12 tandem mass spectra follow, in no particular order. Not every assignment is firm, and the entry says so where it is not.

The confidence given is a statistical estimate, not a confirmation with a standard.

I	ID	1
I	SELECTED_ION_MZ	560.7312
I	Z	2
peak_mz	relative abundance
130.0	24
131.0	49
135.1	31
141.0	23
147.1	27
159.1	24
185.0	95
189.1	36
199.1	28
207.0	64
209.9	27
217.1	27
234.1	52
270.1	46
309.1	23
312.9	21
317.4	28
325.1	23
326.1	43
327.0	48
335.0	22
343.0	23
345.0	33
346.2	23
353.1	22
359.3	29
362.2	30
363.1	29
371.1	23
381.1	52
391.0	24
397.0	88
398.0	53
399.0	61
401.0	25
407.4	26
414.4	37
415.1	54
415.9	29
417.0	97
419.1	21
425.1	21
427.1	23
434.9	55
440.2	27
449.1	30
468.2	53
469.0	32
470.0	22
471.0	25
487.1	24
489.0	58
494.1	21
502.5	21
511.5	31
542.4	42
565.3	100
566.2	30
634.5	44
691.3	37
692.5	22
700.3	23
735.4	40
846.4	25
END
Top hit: ASETS[Phospho]PSFSK [probable] or ASET[Phospho]SPSFSK [unlikely]
The site of the modification is ambiguous.
Modified residues: phosphorylation on S5
Taxon: Mus musculus
Fragment ions for the leading candidate: 147.1 (y1 +K); 234.1 (y2 +S); 381.1 (y3 +F); 468.2 (y4 +S); 565.3 (y5 +P); 159.1 (b2 +AS); 130.0 (y1-NH3); 217.1 (y2-NH3); 735.4 (y7-H3PO4); 141.0 (b2-H2O); 270.1 (b3-H2O); 371.1 (b4-H2O); 131.0 (a2); 511.5 (prec-H3PO4++); 566.2 (y5 isotope)

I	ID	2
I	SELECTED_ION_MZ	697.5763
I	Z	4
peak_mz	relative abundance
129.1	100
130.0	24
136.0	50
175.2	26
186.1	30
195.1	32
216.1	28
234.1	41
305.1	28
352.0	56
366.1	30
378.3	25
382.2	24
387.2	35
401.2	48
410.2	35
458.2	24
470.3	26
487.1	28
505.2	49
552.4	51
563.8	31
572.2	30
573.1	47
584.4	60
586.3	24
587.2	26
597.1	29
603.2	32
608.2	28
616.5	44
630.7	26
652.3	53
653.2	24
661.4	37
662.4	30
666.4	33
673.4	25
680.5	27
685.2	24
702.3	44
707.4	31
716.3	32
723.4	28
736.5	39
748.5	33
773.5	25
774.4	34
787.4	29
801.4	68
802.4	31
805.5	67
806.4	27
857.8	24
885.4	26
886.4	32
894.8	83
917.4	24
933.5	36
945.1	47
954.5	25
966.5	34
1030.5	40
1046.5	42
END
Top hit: SKGHYEVTGS[Phospho]DDEAGKLQGSGVSLASK [likely] or SKGHYEVT[Phospho]GSDDEAGKLQGSGVSLASK [unlikely]
The site of the modification is ambiguous.
Fragment ions for the leading candidate: 234.1 (y2 +SK); 305.1 (y3 +A); 505.2 (y5 +SL); 661.4 (y7 +GV); 748.5 (y8 +S); 805.5 (y9 +G); 933.5 (y10 +Q); 1046.5 (y11 +L); 616.5 (y13++ +GK); 652.3 (y14++ +A); 716.3 (y15++ +E); 774.4 (y16++ +D); 216.1 (b2 +SK); 410.2 (b4 +GH); 573.1 (b5 +Y); 702.3 (b6 +E); 801.4 (b7 +V); 563.8 (b10++ +TGS[Phospho]); 129.1 (y1-H2O); 586.3 (y6-H2O); 787.4 (y9-H2O); 945.1 (y20-H3PO4++); 685.2 (b6-NH3); 885.4 (b8-NH3); 572.2 (b11-H3PO4++); 382.2 (a4); 401.2 (b7++ or y4-NH3); 673.4 (prec-H3PO4++++); 136.0 (immonium Y); 802.4 (b7 isotope); 806.4 (y9 isotope)

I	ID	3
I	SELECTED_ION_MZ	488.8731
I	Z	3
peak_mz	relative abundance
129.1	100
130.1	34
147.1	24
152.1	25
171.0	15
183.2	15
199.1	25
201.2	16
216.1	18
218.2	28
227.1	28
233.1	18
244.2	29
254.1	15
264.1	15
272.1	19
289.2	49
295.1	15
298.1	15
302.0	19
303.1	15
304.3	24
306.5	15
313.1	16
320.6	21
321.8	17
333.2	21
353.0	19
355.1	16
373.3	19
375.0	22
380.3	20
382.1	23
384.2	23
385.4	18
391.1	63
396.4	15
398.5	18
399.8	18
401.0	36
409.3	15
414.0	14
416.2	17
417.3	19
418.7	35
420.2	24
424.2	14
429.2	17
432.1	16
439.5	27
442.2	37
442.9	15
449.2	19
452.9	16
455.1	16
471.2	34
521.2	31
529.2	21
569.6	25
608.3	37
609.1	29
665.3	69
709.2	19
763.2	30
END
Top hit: SRS[Phospho]ESETSTMAAK [likely] or SRSES[Phospho]ETSTMAAK [unlikely] or S[Phospho]RSESETSTMAAK [unlikely]
The site of the modification is ambiguous.
Taxon: Mus musculus
Fragment ions for the leading candidate: 147.1 (y1 +K); 218.2 (y2 +A); 289.2 (y3 +A); 420.2 (y4 +M); 521.2 (y5 +T); 608.3 (y6 +S); 355.1 (y7++ +T); 244.2 (b2 +SR); 429.2 (b7++); 129.1 (y1-H2O); 272.1 (y3-NH3); 227.1 (b2-NH3); 313.1 (b3-H3PO4); 442.2 (b4-H3PO4); 529.2 (b5-H3PO4); 380.3 (b7-H3PO4++); 216.1 (a2)

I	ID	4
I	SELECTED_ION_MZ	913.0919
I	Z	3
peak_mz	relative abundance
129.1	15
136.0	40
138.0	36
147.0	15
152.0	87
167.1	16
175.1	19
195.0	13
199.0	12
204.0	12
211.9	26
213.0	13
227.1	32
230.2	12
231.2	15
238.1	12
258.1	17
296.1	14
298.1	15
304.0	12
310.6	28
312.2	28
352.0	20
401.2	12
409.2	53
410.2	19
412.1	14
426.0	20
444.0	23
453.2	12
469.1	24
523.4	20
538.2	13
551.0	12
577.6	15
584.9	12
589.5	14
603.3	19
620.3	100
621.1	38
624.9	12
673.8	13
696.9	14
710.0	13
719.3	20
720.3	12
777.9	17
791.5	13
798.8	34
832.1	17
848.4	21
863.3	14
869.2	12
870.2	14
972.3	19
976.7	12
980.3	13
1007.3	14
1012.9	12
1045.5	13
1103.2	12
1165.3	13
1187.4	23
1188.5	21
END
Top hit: unassigned

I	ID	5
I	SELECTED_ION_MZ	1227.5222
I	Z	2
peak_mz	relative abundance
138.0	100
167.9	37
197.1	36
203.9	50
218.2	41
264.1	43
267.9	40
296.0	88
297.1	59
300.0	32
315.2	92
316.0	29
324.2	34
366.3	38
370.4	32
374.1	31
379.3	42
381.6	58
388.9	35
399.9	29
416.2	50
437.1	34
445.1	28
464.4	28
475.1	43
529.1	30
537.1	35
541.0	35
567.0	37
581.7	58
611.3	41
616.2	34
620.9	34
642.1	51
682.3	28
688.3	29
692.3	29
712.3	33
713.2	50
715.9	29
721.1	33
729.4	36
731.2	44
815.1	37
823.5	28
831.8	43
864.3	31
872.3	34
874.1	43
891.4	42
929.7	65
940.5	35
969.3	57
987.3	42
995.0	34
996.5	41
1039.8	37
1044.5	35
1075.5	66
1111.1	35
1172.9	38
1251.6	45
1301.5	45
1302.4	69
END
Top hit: unassigned

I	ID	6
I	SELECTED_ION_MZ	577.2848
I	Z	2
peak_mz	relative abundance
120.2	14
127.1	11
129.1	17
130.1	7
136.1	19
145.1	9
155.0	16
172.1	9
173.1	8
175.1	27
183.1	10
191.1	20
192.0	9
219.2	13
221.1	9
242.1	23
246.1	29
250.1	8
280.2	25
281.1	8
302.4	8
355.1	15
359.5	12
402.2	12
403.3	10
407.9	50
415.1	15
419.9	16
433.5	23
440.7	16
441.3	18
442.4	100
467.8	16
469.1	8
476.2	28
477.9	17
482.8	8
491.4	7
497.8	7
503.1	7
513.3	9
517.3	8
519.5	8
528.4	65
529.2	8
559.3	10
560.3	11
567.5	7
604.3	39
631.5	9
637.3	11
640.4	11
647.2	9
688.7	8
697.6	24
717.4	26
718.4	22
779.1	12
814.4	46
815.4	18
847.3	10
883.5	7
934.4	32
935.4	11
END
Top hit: TAS[Phospho]PLKTEAR [confident]
Modified residues: phosphorylation on S3
Taxon: Mus musculus
Fragment ions: 175.1 (y1 +R); 246.1 (y2 +A); 476.2 (y4 +TE); 604.3 (y5 +K); 717.4 (y6 +L); 814.4 (y7 +P); 407.9 (y7++); 491.4 (y8++ +S[Phospho]); 883.5 (y8-H3PO4); 442.4 (y8-H3PO4++); 477.9 (y9-H3PO4++); 155.0 (b2-H2O); 242.1 (b3-H3PO4); 441.3 (b9-H3PO4++); 145.1 (a2); 528.4 (prec-H3PO4++); 815.4 (y7 isotope)

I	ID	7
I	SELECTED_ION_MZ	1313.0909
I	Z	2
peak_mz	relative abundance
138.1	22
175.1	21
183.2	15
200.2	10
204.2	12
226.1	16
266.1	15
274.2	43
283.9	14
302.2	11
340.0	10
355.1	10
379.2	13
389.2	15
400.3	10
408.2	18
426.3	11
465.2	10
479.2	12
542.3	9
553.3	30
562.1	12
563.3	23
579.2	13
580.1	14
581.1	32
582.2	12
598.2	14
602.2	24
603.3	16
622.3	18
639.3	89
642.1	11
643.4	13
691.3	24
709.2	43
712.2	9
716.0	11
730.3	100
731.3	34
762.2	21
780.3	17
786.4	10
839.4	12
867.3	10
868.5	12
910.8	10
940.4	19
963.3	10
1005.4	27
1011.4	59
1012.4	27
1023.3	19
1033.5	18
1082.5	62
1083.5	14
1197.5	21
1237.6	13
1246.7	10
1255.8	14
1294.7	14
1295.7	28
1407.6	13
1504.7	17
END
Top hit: ETAAAHQASSS[Phospho]PPIDAATAEPYGFR [possible] or ETAAAHQASS[Phospho]SPPIDAATAEPYGFR [unlikely] or ETAAAHQAS[Phospho]SSPPIDAATAEPYGFR [unlikely]
The site of the modification is ambiguous.
Taxon: Mus musculus
Fragment ions for the leading candidate: 175.1 (y1 +R); 379.2 (y3 +GF); 542.3 (y4 +Y); 639.3 (y5 +P); 839.4 (y7 +AE); 940.4 (y8 +T); 1011.4 (y9 +A); 1082.5 (y10 +A); 1197.5 (y11 +D); 1407.6 (y13 +PI); 1504.7 (y14 +P); 302.2 (b3 +ETA); 581.1 (b6 +AAH); 709.2 (b7 +Q); 780.3 (b8 +A); 867.3 (b9 +S); 622.3 (y5-NH3); 355.1 (b4-H2O); 563.3 (b6-H2O); 691.3 (b7-H2O); 762.2 (b8-H2O); 274.2 (a3); 553.3 (a6); 1023.3 (b11-H3PO4 or y19++); 582.2 (b6 isotope); 1012.4 (y9 isotope); 1083.5 (y10 isotope)

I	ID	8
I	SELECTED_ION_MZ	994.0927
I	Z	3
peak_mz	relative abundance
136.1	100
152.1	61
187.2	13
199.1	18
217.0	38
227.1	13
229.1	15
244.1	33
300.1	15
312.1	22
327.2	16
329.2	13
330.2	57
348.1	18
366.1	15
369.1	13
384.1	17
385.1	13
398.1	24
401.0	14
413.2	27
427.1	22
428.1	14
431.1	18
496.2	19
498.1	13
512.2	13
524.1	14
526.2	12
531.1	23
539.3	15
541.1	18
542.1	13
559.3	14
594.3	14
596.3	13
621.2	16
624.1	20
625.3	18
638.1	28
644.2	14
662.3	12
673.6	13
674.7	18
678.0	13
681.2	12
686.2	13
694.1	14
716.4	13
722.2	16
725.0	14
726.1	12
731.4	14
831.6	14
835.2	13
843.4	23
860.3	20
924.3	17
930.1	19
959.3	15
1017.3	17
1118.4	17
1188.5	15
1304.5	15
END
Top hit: TDLTQGDEVIDTTSEAGETSSTSETT[Phospho]PK [probable] or TDLTQGDEVIDTTSEAGETSSTSET[Phospho]TPK [unlikely]
The site of the modification is ambiguous.
Modified residues: phosphorylation on T26
Taxon: Mus musculus
Fragment ions for the leading candidate: 244.1 (y2 +PK); 526.2 (y4 +TT[Phospho]); 1017.3 (y9); 1118.4 (y10 +T); 1304.5 (y12 +GE); 217.0 (b2 +TD); 330.2 (b3 +L); 431.1 (b4 +T); 559.3 (b5 +Q); 860.3 (b8 +GDE); 959.3 (b9 +V); 227.1 (y2-NH3); 327.2 (y3-H3PO4); 199.1 (b2-H2O); 312.1 (b3-H2O); 413.2 (b4-H2O)

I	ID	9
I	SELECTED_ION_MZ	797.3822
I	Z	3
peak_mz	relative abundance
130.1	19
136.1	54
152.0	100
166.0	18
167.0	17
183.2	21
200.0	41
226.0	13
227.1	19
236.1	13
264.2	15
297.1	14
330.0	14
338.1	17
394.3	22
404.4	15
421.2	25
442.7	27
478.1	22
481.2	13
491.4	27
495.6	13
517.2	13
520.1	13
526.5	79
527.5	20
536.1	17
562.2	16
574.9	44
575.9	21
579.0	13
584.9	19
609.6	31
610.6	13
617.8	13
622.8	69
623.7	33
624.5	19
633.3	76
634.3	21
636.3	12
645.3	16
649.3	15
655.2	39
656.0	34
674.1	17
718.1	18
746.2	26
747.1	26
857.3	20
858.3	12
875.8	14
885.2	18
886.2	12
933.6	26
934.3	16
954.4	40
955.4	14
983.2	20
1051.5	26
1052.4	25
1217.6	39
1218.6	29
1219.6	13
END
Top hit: AQEPPPAQALAPS[Phospho]PPSHPDVFR isolated at M+1 [probable]
Modified residues: phosphorylation on S13
Taxon: Mus musculus
Fragment ions: 421.2 (y3 +VFR); 633.3 (y5 +PD); 857.3 (y7 +SH); 954.4 (y8 +P); 1051.5 (y9 +P); 526.5 (y9++); 200.0 (b2 +AQ); 1217.6 (y11-H3PO4); 609.6 (y10++ or y11-H3PO4++); 622.8 (y18-H3PO4+++ or y17+++); 655.2 (y18+++ or y19-H3PO4+++); 718.1 (b15-H3PO4++ or b14++); 634.3 (y5 isotope); 858.3 (y7 isotope); 955.4 (y8 isotope)

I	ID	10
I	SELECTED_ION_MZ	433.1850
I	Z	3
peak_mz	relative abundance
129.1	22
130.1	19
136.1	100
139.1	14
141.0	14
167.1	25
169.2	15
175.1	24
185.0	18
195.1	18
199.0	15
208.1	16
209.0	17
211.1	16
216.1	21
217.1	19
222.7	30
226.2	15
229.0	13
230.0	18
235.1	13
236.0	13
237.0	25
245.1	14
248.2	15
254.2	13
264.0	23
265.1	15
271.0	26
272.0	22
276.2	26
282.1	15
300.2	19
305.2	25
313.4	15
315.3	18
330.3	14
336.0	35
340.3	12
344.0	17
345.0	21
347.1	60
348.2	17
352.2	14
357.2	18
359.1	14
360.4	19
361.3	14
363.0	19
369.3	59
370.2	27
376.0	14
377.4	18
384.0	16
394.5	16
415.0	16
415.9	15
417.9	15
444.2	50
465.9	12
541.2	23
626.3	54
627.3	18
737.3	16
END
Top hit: NDES[Phospho]QLSPATR [likely] or NDESQLS[Phospho]PATR [unlikely]
The site of the modification is ambiguous.
Taxon: Mus musculus
Fragment ions for the leading candidate: 175.1 (y1 +R); 276.2 (y2 +T); 347.1 (y3 +A); 444.2 (y4 +P); 230.0 (b2 +ND); 359.1 (b3 +E)

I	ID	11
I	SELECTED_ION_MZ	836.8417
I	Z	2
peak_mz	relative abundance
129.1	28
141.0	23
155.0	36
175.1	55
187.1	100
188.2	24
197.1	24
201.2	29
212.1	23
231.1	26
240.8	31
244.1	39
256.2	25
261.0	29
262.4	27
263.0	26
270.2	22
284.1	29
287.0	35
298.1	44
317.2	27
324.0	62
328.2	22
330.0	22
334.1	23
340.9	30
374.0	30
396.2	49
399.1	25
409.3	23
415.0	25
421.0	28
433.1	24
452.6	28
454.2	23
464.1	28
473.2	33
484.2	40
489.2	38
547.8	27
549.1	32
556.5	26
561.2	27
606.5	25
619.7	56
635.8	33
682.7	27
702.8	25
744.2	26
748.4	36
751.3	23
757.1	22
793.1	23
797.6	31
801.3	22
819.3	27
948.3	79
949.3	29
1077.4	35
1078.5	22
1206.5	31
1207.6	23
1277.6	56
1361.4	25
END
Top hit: T[Phospho]LTAEEAEEEWER [probable] or TLT[Phospho]AEEAEEEWER [unlikely]
The site of the modification is ambiguous.
Modified residues: phosphorylation on T1
Taxon: Mus musculus
Fragment ions for the leading candidate: 175.1 (y1 +R); 748.4 (y5); 948.3 (y7 +AE); 1077.4 (y8 +E); 1206.5 (y9 +E); 1277.6 (y10 +A); 396.2 (b3 +T[Phospho]LT); 197.1 (b2-H3PO4); 298.1 (b3-H3PO4); 949.3 (y7 isotope); 1078.5 (y8 isotope); 1207.6 (y9 isotope)

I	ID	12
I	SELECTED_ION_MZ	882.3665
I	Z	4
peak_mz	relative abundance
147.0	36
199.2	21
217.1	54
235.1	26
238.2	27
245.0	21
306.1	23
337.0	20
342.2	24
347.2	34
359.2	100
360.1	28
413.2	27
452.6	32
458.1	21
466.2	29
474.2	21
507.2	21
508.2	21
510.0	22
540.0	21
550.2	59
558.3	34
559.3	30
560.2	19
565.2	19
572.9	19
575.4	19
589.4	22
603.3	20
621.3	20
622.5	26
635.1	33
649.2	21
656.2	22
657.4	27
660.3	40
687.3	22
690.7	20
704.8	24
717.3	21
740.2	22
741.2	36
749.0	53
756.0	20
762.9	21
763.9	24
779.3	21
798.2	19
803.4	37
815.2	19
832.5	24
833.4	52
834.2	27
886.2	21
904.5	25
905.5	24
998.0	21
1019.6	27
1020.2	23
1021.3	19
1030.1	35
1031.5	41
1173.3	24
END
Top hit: MLPHAPGVQM[Oxidation]QAIPEDAVHEDS[Phospho]GDEDGEDPDK isolated at M+1 [confident]
Modified residues: oxidation on M10 and phosphorylation on S22
Taxon: Mus musculus
Fragment ions: 147.0 (y1 +K); 359.2 (y3 +PD); 474.2 (y4 +D); 603.3 (y5 +E); 660.3 (y6 +G); 245.0 (b2 +ML); 342.2 (b3 +P); 550.2 (b5 +HA); 803.4 (b8 +PGV); 466.2 (b9++ +Q); 540.0 (b10++ +M[Oxidation]); 763.9 (y14-H3PO4++); 217.1 (a2); 1020.2 (b19++ or y18++); 360.1 (y3 isotope)

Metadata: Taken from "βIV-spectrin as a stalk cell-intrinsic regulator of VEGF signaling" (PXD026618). The sample was sourced from Mus musculus. The instrument used was Orbitrap Fusion Lumos. Fragment m/z values are accurate only to about 0.5.